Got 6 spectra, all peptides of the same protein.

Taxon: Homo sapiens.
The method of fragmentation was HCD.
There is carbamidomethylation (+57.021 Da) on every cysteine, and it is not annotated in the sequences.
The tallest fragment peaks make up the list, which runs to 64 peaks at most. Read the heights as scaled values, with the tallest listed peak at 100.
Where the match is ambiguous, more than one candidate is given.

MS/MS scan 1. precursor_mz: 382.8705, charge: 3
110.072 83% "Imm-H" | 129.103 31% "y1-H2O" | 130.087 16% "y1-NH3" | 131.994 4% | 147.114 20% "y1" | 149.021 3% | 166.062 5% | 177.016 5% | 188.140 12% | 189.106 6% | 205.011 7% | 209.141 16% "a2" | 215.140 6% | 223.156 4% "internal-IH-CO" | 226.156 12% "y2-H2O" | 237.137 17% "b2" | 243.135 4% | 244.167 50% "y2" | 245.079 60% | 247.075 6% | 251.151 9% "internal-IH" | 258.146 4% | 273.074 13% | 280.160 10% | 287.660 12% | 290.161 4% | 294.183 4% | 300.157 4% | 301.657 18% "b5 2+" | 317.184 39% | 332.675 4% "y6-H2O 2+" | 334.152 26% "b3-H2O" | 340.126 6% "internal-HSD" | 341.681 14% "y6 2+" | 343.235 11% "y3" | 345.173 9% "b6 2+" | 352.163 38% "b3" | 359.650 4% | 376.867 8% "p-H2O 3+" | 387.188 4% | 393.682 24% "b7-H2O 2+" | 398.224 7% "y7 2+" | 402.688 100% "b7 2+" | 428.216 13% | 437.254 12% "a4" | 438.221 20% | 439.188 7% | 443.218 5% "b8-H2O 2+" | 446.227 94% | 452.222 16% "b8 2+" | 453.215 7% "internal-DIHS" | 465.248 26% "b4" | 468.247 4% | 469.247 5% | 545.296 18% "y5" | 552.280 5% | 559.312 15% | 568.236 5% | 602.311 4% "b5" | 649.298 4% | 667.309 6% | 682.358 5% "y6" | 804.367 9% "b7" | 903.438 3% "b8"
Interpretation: HVDIHSDVPK (firm)

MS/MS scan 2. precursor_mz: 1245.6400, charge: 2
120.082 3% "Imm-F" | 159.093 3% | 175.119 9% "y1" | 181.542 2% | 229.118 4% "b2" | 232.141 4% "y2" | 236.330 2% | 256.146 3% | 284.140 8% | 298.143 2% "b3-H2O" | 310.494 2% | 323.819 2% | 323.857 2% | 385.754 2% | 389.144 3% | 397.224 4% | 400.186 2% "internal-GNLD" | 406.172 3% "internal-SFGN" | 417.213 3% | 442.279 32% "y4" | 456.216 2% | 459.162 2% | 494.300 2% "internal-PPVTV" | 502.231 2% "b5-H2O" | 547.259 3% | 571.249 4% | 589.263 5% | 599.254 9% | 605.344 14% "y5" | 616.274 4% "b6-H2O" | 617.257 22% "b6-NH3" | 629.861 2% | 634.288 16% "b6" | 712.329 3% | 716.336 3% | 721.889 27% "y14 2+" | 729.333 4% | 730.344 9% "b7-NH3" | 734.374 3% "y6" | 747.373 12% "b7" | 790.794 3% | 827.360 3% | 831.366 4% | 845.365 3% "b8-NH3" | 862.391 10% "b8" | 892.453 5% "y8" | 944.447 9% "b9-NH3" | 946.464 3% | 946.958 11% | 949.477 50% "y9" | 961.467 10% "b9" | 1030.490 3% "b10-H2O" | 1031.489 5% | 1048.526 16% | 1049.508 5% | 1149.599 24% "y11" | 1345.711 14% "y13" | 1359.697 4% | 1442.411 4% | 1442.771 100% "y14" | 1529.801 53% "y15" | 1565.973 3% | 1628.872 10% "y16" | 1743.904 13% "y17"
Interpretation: LDSFGNLDVSPPVTVGGTEYPLGR (firm)

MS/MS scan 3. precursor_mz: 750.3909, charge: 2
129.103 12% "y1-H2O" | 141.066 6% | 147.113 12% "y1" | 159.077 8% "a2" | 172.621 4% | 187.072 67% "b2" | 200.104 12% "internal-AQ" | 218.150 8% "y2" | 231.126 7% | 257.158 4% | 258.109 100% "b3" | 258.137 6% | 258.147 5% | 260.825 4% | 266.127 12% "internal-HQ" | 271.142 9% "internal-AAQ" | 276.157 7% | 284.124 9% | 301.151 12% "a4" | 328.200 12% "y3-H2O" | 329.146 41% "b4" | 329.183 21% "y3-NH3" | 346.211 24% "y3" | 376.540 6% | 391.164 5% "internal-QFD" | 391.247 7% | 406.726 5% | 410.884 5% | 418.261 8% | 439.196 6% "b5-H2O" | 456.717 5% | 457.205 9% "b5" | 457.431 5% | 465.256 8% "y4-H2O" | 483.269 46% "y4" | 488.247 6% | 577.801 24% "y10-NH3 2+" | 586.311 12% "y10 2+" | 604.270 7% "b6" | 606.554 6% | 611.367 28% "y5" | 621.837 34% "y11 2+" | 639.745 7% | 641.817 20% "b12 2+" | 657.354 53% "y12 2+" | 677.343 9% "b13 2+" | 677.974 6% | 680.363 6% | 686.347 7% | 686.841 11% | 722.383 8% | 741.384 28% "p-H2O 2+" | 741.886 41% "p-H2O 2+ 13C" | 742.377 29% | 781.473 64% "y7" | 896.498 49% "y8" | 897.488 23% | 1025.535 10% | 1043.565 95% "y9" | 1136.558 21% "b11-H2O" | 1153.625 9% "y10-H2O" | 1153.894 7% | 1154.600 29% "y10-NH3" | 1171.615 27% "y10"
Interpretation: GEAAQFDGLKHQAK (firm)

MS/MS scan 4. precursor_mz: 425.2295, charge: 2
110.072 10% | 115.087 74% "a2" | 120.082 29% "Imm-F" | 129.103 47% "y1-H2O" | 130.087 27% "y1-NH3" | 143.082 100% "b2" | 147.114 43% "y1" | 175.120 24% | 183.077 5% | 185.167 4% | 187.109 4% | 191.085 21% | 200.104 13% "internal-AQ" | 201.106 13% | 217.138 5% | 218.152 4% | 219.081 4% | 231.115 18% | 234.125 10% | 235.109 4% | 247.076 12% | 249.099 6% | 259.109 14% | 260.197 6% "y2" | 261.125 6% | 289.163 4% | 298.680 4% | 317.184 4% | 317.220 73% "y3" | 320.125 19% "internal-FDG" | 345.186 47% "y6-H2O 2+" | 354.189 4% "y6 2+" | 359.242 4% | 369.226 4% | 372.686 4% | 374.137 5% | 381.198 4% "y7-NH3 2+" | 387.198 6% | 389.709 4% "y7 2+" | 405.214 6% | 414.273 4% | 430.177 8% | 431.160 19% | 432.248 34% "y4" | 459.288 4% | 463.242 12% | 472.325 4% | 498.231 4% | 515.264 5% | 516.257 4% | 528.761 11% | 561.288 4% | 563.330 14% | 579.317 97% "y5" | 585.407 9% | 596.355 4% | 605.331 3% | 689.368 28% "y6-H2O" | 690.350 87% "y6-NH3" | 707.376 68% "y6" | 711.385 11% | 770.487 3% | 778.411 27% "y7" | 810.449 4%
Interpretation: AAQFDGLK (firm)

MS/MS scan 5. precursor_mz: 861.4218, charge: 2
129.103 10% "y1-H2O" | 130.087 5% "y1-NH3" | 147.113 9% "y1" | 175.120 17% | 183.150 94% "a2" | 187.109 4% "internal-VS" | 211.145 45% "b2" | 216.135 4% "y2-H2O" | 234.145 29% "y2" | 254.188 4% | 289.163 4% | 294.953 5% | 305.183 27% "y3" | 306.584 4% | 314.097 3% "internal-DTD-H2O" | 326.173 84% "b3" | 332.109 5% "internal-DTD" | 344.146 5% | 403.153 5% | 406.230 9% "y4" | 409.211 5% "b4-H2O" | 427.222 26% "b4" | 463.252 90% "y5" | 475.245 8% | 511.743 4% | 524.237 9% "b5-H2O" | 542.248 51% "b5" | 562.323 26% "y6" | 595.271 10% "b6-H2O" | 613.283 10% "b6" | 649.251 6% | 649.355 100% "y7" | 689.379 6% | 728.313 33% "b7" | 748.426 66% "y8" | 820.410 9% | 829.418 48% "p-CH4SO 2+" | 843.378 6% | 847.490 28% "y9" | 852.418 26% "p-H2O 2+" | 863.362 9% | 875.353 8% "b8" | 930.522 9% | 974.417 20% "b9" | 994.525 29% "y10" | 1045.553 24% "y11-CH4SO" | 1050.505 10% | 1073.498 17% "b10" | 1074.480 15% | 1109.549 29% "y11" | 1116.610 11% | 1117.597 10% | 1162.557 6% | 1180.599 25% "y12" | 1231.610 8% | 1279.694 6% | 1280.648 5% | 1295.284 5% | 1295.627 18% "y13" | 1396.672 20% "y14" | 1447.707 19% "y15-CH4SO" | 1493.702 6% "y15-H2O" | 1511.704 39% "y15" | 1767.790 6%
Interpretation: PLDTDADM[Oxidation]VVSVGTASK (firm)

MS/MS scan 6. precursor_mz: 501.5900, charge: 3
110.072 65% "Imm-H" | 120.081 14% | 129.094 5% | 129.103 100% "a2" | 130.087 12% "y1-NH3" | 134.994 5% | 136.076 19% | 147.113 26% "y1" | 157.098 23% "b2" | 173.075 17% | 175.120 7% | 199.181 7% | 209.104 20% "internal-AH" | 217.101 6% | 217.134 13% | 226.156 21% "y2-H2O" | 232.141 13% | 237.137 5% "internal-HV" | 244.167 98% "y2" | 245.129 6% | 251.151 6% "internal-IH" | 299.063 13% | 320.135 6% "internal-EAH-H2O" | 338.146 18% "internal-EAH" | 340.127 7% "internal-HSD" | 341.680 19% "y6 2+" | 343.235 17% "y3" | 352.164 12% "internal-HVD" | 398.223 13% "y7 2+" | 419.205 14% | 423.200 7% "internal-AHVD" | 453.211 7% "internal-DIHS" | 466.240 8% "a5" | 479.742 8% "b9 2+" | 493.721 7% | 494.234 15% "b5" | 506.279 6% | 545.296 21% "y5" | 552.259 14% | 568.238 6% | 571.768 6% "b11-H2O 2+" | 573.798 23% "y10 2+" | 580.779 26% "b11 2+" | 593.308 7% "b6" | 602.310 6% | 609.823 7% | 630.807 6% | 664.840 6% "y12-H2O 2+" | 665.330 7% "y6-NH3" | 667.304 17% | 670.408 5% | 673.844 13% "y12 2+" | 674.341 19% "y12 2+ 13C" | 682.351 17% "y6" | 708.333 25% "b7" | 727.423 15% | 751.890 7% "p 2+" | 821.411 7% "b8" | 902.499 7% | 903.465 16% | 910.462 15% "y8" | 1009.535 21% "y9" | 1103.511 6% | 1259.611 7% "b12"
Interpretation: GVEAHVDIHSDVPK (good)

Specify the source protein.
Protein-arginine deiminase type-1 (PADI1, Q9ULC6).

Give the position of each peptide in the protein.
GVEAHVDIHSDVPK (22-35), HVDIHSDVPK (26-35), PLDTDADMVVSVGTASK (69-85), LDSFGNLDVSPPVTVGGTEYPLGR (406-429), GEAAQFDGLKHQAK (511-524), AAQFDGLK (513-520).

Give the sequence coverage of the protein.
Covered: 69 of 663 residues = 10%.